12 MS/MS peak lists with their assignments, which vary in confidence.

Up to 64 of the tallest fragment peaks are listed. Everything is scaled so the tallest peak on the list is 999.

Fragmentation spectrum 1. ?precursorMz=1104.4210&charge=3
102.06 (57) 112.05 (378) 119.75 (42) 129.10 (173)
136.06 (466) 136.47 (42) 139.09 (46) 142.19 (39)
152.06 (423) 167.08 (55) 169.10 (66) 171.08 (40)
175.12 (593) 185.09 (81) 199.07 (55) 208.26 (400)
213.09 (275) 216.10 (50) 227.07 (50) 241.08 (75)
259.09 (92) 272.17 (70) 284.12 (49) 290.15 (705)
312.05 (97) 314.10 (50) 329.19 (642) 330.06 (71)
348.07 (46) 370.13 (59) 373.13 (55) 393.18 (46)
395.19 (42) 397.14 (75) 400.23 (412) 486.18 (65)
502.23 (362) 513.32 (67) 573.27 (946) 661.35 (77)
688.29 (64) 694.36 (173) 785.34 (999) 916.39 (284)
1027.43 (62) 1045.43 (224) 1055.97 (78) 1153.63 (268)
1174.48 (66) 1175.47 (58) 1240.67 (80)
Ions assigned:
- y(1) +R, 175.12
- y(2) +D, 290.15
- y(4) +PD, 502.23
- y(5) +A, 573.27
- y(6) +D, 688.29
- y(7) +P, 785.34
- y(7)++, 393.18
- y(8) +M, 916.39
- y(9) +E, 1045.43
- y(10) +E, 1174.48
- y(9)-H2O, 1027.43
- b(2)-H2O, 227.07
- b(3)-H2O, 314.10
- b(5)-H2O, 486.18
- a(1), 102.06
- int. AP, 169.10
- int. PD-CO, 185.09
- int. PD, 213.09
- int. EE-H2O, 241.08
- int. EE, 259.09
- int. PDA, 284.12
- int. NEE, 373.13
Best hit: EDSTATGSKETT[Phospho]PDVGS[Phospho]ANEEEMPDAPDDR, probability 10%; EDSTATGS[Phospho]KETT[Phospho]PDVGSANEEEMPDAPDDR, probability 10%; EDS[Phospho]TATGSKETT[Phospho]PDVGSANEEEMPDAPDDR, probability 10%; EDSTAT[Phospho]GSKETT[Phospho]PDVGSANEEEMPDAPDDR, probability 10%
The doubt is over which residue is modified.

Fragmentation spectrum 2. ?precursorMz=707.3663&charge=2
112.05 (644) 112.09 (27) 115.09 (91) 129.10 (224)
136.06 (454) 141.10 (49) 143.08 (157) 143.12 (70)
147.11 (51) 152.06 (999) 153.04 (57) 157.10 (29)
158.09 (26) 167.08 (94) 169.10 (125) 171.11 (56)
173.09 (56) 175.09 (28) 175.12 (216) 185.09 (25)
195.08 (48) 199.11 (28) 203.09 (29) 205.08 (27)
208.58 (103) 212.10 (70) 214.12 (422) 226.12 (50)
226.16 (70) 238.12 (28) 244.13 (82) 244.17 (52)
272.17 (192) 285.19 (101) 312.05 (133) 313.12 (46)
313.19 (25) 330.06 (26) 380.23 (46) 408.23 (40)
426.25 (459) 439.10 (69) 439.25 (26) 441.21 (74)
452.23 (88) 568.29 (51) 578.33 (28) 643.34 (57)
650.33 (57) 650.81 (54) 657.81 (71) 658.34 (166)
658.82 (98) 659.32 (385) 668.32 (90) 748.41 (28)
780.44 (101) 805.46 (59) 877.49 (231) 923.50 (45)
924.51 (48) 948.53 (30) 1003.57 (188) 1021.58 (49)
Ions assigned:
- y(1) +R, 175.12
- y(4) +PPG, 426.25
- y(8)++, 452.23
- b(2) +AA, 143.08
- b(3) +A, 214.12
- b(4) +V, 313.19
- y(1)-NH3, 158.09
- y(8)-H3PO4, 805.46
- y(10)-H3PO4, 1003.57
- a(2), 115.09
- a(4), 285.19
- imm R-NH3, 112.09
Best hit: AAAVPTPKAT[Phospho]PPGR, probability 85%
Chemical formula: C59H101N18O20P; Matched intensity: 24%; Species: Neurospora crassa; Order not shown by the fragments: P5-T6, P7-T10, P11-G13

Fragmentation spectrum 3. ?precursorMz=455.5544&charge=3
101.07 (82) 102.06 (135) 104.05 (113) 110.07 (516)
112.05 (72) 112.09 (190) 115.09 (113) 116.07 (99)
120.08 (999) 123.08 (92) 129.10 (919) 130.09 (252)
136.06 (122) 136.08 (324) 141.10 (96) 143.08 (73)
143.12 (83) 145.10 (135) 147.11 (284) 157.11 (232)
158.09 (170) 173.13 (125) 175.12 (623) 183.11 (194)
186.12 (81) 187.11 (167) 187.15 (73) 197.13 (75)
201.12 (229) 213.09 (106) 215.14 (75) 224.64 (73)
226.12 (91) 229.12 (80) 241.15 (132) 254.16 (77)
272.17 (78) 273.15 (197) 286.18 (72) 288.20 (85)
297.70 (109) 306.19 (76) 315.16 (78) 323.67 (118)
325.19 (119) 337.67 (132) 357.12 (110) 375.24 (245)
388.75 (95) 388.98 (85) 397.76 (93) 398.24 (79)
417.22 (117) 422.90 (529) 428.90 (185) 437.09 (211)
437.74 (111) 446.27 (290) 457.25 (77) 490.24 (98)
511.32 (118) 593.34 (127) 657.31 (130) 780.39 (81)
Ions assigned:
- y(1) +R, 175.12
- y(2) +L, 288.20
- y(3) +S, 375.24
- y(4) +A, 446.27
- y(5) +F, 593.34
- b(2)++ +RR, 157.11
- y(1)-NH3, 158.09
- b(4)-H3PO4++, 273.15
- b(5)-H3PO4++, 337.67
- b(8)-H3PO4++, 490.24
- parent-H3PO4+++, 422.90
- imm E, 102.06
- imm R-NH3, 112.09
- imm F, 120.08
- imm Y, 136.08
Best hit: RRYS[Phospho]EFASLR, probability 99%
Chemical formula: C56H90N19O19P; Matched intensity: 39%; Species: Neurospora crassa; Order not shown by the fragments: Y3-E5

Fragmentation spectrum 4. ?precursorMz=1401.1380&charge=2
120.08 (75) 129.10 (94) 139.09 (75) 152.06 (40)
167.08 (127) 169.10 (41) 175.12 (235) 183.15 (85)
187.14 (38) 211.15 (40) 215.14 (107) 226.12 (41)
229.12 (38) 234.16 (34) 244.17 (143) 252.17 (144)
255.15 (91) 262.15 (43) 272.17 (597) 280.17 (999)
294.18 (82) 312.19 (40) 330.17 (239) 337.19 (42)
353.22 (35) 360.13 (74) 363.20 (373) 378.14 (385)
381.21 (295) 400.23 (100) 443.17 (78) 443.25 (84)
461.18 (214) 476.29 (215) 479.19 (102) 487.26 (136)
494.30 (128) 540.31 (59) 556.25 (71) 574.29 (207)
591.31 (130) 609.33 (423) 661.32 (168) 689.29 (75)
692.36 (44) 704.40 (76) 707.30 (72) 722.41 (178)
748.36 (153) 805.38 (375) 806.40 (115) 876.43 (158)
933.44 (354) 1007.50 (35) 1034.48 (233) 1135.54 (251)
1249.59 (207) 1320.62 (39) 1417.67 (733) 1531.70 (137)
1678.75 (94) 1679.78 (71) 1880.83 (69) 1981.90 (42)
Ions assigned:
- y(1) +R, 175.12
- y(2) +P, 272.17
- y(3) +Q, 400.23
- y(4) +S, 487.26
- y(5) +S, 574.29
- y(6) +S, 661.32
- y(7) +S, 748.36
- y(8) +G, 805.38
- y(9) +A, 876.43
- y(10) +G, 933.44
- y(11) +T, 1034.48
- y(12) +T, 1135.54
- y(13) +N, 1249.59
- y(14) +A, 1320.62
- y(15) +P, 1417.67
- y(16) +N, 1531.70
- y(17) +F, 1678.75
- y(19) +SD, 1880.83
- y(20) +T, 1981.90
- b(3) +S[Phospho]PI, 378.14
- b(4) +T, 479.19
- b(6) +LD, 707.30
- y(2)-NH3, 255.15
- b(2)-H3PO4, 167.08
- b(3)-H3PO4, 280.17
- b(3)-H2O, 360.13
- b(4)-H3PO4, 381.21
- b(4)-H2O, 461.18
- b(5)-H3PO4, 494.30
- b(6)-H3PO4, 609.33
- b(6)-H2O, 689.29
- b(7)-H3PO4, 722.41
- int. PA, 169.10
- int. PI-CO, 183.15
- int. IT-CO, 187.14
- int. PI, 211.15
- int. IT, 215.14
- int. QP, 226.12
- int. LD, 229.12
- int. PIT-H2O, 294.18
- int. PIT, 312.19
- int. TLD, 330.17
- int. ITLD, 443.25
- int. PITLD, 540.31
- imm F, 120.08
Best hit: S[Phospho]PITLDLTSDFNPANTTGAGSSSSQPR, probability 99%
Chemical formula: C113H182N33O48P; Matched intensity: 82%; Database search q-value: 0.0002; Species: Neurospora crassa; Order not shown by the fragments: S1-I3, L5-D6, S9-D10

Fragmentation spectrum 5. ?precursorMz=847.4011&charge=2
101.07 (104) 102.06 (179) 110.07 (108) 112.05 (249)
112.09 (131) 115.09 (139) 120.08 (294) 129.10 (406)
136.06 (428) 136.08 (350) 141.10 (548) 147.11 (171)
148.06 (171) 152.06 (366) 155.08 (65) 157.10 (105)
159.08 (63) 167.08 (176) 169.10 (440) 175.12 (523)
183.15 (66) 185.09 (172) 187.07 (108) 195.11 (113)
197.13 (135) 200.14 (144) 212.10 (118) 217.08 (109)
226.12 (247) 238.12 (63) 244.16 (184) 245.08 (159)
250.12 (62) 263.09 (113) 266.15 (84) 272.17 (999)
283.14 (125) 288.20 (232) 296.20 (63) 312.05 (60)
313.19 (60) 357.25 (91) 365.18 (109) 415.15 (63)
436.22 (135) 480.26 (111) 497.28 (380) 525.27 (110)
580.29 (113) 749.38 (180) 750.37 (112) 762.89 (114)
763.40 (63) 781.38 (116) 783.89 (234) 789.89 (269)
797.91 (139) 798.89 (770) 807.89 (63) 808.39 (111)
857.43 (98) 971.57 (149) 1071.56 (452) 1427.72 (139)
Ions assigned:
- y(1) +R, 175.12
- y(2) +P, 272.17
- b(2) +AP, 169.10
- b(3) +P, 266.15
- b(6) +STA, 525.27
- b(9) +PGA, 750.37
- y(11)-H3PO4, 1071.56
- y(15)-H3PO4, 1427.72
- y(16)-H3PO4++, 762.89
- b(5)-H2O, 436.22
- a(2), 141.10
- int. APG, 226.12
- imm R-NH3, 112.09
- imm F, 120.08
Best hit: APPSTAPGASASFVT[Phospho]PR, probability 55%; APPSTAPGAS[Phospho]ASFVTPR, probability 15%; APPSTAPGASAS[Phospho]FVTPR, probability 15%
The doubt is over which residue is modified.
Species: Neurospora crassa

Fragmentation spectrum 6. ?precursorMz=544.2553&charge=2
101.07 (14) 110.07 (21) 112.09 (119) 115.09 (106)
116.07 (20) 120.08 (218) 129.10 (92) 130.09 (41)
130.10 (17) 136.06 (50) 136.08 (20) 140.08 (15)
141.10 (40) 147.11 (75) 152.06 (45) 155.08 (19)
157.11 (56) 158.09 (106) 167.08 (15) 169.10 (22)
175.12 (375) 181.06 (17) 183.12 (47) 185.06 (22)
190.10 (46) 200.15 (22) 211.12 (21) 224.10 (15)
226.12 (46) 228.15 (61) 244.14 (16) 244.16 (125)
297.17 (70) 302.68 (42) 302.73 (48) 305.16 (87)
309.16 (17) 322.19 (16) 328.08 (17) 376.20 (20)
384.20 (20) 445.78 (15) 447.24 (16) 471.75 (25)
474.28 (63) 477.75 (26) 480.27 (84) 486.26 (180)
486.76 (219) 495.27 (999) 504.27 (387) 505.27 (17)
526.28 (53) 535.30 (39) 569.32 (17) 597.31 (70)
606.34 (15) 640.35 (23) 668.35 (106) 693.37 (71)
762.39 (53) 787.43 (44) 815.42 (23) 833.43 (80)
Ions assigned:
- y(1) +R, 175.12
- y(2) +F, 322.19
- y(5) +AAA, 535.30
- y(6) +A, 606.34
- y(7) +S, 693.37
- b(2) +RA, 228.15
- y(1)-H2O, 157.11
- y(1)-NH3, 158.09
- y(2)-NH3, 305.16
- y(3)-NH3, 376.20
- y(8)-H3PO4, 762.39
- y(9)-H3PO4, 833.43
- b(2)-NH3, 211.12
- b(3)-H3PO4, 297.17
- b(4)-H3PO4, 384.20
- b(6)-H3PO4, 526.28
- b(7)-H3PO4, 597.31
- b(8)-H3PO4, 668.35
- b(9)-H3PO4, 815.42
- a(2), 200.15
- parent-H3PO4++, 495.27
- imm R-NH3, 112.09
- imm F, 120.08
Best hit: RAS[Phospho]SAAAAFR, probability 99%
Chemical formula: C42H71N16O16P; Matched intensity: 55%; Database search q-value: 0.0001; Species: Neurospora crassa; Order not shown by the fragments: R1-A2

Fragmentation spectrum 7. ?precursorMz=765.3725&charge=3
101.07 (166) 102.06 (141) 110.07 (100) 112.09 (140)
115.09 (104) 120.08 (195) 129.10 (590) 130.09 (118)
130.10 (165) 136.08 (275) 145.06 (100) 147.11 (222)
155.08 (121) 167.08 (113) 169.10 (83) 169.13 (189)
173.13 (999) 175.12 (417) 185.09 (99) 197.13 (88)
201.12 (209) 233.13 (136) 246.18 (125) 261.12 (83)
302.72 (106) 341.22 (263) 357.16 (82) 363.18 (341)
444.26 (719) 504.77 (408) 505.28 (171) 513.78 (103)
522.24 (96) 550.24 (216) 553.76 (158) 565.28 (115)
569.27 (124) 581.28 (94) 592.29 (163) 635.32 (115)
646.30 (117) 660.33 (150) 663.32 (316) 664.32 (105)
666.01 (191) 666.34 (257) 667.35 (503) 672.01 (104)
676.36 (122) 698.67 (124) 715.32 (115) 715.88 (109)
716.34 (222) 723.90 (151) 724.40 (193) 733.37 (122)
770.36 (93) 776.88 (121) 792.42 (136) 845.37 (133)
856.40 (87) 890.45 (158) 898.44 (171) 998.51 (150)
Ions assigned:
- y(1) +R, 175.12
- y(4) +PTA, 444.26
- y(9)++, 553.76
- y(12)++ +PID, 716.34
- y(15)++ +NHL, 898.44
- y(18)+++ +PSN, 698.67
- b(2) +TV, 201.12
- y(9)-H3PO4++, 504.77
- y(12)-H3PO4++, 667.35
- y(13)-H3PO4++, 723.90
- y(14)-H3PO4++, 792.42
- y(18)-H3PO4++, 998.51
- a(2), 173.13
- int. PSNNH, 550.24
- int. PSNNHL, 663.32
- imm H, 110.07
- imm R-NH3, 112.09
- y(13)-H3PO4++ isotope, 724.40
Best hit: TVPSNNHLPIDNRPNT[Phospho]PTAR, probability 90%
Chemical formula: C93H153N32O34P; Matched intensity: 44%; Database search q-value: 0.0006; Species: Neurospora crassa; Order not shown by the fragments: T1-V2, P3-N5, N6-L8, P9-D11, N12-T16, P17-A19

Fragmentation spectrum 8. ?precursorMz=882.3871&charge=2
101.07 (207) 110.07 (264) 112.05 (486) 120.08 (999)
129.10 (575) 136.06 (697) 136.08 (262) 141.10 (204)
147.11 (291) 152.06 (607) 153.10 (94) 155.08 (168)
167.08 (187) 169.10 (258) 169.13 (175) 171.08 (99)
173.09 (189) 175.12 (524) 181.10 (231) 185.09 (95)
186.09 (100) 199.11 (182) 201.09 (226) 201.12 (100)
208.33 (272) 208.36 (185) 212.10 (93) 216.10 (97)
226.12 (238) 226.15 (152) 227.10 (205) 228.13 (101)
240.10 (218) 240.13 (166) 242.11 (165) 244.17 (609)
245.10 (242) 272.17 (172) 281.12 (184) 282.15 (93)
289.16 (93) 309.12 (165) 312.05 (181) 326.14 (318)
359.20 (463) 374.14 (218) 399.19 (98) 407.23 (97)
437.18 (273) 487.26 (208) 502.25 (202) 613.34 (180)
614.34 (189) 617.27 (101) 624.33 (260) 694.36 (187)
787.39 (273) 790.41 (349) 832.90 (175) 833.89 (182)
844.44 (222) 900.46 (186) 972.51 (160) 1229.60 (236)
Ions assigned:
- y(1) +R, 175.12
- y(3) +PS, 359.20
- y(4) +Q, 487.26
- y(5) +H, 624.33
- y(6) +Y, 787.39
- y(7) +L, 900.46
- y(10) +PTM, 1229.60
- b(2) +[Gln->pyro-Glu]-QQ, 240.10
- b(3)-H3PO4, 309.12
- b(4)-H3PO4, 437.18
- a(2), 212.10
- imm Q, 101.07
- imm H, 110.07
- imm Y, 136.08
Best hit: [Gln->pyro-Glu]-QQS[Phospho]QPTMLYHQPSR, probability 90%
Chemical formula: C72H111N22O26PS; Matched intensity: 24%; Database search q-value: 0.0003; Species: Neurospora crassa; Order not shown by the fragments: Q1-Q2, S3-Q4, P5-M7, P12-S13

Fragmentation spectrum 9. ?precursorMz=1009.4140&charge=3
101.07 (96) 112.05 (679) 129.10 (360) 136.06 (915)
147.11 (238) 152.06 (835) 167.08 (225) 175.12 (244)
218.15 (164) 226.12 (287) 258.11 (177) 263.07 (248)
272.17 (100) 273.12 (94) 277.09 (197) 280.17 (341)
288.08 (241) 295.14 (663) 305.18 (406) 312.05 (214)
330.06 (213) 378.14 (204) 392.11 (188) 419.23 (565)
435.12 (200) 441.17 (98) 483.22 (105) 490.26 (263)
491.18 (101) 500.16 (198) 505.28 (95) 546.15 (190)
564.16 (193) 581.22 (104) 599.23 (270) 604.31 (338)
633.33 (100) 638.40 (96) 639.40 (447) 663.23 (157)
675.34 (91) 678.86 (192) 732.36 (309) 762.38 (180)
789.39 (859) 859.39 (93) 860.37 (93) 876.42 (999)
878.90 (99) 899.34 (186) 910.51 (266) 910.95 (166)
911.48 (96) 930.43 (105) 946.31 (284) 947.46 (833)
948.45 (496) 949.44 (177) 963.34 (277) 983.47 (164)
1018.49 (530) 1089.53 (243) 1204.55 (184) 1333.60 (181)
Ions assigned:
- y(1) +K, 147.11
- y(2) +A, 218.15
- y(3) +S, 305.18
- y(4) +N, 419.23
- y(5) +A, 490.26
- y(6) +N, 604.31
- y(7) +A, 675.34
- y(8) +G, 732.36
- y(9) +G, 789.39
- y(10) +S, 876.42
- y(11) +A, 947.46
- y(12) +A, 1018.49
- y(13) +A, 1089.53
- y(14) +D, 1204.55
- y(15) +E, 1333.60
- b(3) +GDD, 288.08
- b(4) +M[Oxidation], 435.12
- b(5) +E, 564.16
- b(6) +V, 663.23
- b(9) +DNA, 963.34
- y(1)-H2O, 129.10
- y(10)-NH3, 859.39
- y(11)-NH3, 930.43
- y(21)-H3PO4++, 983.47
- b(5)-CH4SO, 500.16
- b(5)-H2O, 546.15
- b(6)-CH4SO, 599.23
- b(9)-CH4SO, 899.34
- b(9)-NH3, 946.31
- int. PQ, 226.12
- int. QE, 258.11
- int. DM[Oxidation], 263.07
- int. ANS, 273.12
- int. M[Oxidation]E, 277.09
- int. PLS[Phospho], 378.14
- int. DM[Oxidation]E, 392.11
- int. PQQE, 483.22
- int. DM[Oxidation]EV, 491.18
- imm Q, 101.07
Best hit: GDDM[Oxidation]EVDNAPLS[Phospho]PQQEDAAASGGANANSAK, probability 99%
Chemical formula: C116H185N36O55PS; Matched intensity: 60%; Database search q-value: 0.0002; Species: Neurospora crassa; Order not shown by the fragments: G1-D3, D7-A9, P10-Q15

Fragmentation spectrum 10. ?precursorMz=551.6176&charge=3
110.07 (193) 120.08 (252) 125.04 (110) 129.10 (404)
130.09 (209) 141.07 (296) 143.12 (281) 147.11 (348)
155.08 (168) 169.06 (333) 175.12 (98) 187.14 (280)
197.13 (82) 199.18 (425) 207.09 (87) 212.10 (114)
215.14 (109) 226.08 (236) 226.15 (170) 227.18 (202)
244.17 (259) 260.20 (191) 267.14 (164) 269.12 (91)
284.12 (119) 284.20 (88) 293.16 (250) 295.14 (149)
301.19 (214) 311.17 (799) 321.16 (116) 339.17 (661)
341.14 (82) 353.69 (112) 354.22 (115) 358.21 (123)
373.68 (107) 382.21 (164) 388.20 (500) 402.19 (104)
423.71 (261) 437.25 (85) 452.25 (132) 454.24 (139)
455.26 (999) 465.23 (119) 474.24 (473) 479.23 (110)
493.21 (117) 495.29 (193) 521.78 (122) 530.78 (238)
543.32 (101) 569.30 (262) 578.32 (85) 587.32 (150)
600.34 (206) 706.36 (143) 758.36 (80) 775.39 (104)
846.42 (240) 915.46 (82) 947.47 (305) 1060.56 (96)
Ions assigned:
- y(1) +K, 147.11
- y(8), 947.47
- y(8)++, 474.24
- b(5), 543.32
- y(1)-H2O, 129.10
- y(1)-NH3, 130.09
- y(8)-H2O++, 465.23
- imm H, 110.07
Best hit: TTLLNYILT[Phospho]AQHGK, probability 40%; RRPPGHGQGVISS[Phospho]PK, probability 15%
More than one peptide fits the precursor and some of the fragments.

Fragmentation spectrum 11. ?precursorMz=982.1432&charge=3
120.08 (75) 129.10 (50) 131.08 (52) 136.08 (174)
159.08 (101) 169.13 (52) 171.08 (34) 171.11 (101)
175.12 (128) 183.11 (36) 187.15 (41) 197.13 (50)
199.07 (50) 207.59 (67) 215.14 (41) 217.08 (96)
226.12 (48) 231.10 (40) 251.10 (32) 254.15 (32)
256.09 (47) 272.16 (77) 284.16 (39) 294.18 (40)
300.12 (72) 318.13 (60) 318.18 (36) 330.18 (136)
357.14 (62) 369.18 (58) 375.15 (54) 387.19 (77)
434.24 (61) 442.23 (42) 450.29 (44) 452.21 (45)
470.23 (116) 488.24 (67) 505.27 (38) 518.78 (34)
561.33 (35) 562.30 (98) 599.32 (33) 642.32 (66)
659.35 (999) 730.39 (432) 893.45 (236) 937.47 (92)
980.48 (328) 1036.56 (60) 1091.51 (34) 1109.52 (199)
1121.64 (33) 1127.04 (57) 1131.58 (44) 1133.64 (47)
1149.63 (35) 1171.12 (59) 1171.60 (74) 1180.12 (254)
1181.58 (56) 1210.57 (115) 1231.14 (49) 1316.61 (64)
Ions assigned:
- y(1) +R, 175.12
- y(4) +GTT, 434.24
- y(5) +A, 505.27
- y(6) +G, 562.30
- y(7) +P, 659.35
- y(7)++, 330.18
- y(8) +A, 730.39
- y(9) +Y, 893.45
- y(10) +S, 980.48
- y(11) +E, 1109.52
- y(12) +T, 1210.57
- b(2) +LG, 171.11
- b(3) +T, 272.16
- b(4) +D, 387.19
- b(5) +T, 488.24
- b(11), 1133.64
- y(7)-NH3, 642.32
- y(11)-H2O, 1091.51
- y(22)-H3PO4++, 1131.58
- y(23)-H3PO4++, 1180.12
- b(3)-H2O, 254.15
- b(4)-H2O, 369.18
- b(5)-H2O, 470.23
- int. GT-CO, 131.08
- int. GT, 159.08
- int. PV-CO, 169.13
- int. LT-CO, 187.15
- int. PV, 197.13
- int. TD-H2O, 199.07
- int. LT, 215.14
- int. TD, 217.08
- int. APG, 226.12
- int. TE, 231.10
- int. SY, 251.10
- int. PVS, 284.16
- int. PPV, 294.18
- int. TDT-H2O, 300.12
- int. TDT, 318.13
- int. GTDT, 375.15
- int. PPVR, 450.29
- imm Y, 136.08
Best hit: LGTDTPPVRPVSAYS[Phospho]LTESYAPGAGTTR, probability 65%; LGTDTPPVRPVS[Phospho]AYSLTESYAPGAGTTR, probability 30%
The doubt is over which residue is modified.
Species: Neurospora crassa

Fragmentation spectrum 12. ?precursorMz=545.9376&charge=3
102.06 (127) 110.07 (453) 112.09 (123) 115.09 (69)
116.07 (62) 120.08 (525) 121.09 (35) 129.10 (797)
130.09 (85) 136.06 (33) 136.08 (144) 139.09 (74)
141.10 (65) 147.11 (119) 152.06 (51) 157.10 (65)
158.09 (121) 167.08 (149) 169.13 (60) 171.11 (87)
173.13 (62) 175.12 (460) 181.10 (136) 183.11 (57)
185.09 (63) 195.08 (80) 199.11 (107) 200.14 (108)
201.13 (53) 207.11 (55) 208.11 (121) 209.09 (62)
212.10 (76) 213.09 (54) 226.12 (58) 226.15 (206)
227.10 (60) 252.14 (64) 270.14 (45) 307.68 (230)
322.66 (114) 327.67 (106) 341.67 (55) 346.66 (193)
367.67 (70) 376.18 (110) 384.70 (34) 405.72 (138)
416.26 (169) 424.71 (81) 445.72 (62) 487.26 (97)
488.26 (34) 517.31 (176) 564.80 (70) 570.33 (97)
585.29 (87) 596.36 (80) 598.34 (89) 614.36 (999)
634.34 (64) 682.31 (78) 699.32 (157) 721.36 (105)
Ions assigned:
- y(1) +R, 175.12
- y(4) +ALG, 416.26
- y(5) +T, 517.31
- y(6) +P, 614.36
- y(6)++, 307.68
- b(2) +NP, 212.10
- y(1)-NH3, 158.09
- y(6)-H2O, 596.36
- b(2)-NH3, 195.08
- b(6)-H3PO4, 699.32
- imm R-NH3, 112.09
- imm F, 120.08
- imm F isotope, 121.09
Best hit: NPDRFS[Phospho]PKPTALGR, probability 90%
Chemical formula: C68H111N22O23P; Matched intensity: 37%; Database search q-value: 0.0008; Species: Neurospora crassa; Order not shown by the fragments: N1-P2, D3-K8, A11-G13

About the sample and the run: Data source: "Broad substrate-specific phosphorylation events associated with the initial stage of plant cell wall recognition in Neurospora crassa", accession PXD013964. The sample was taken from Neurospora crassa. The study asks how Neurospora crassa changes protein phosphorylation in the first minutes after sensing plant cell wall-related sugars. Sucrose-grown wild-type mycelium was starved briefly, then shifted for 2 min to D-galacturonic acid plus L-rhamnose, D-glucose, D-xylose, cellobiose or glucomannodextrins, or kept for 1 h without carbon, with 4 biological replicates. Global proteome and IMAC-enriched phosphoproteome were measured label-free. Protease used: trypsin. Mass spectrometer used: Q Exactive.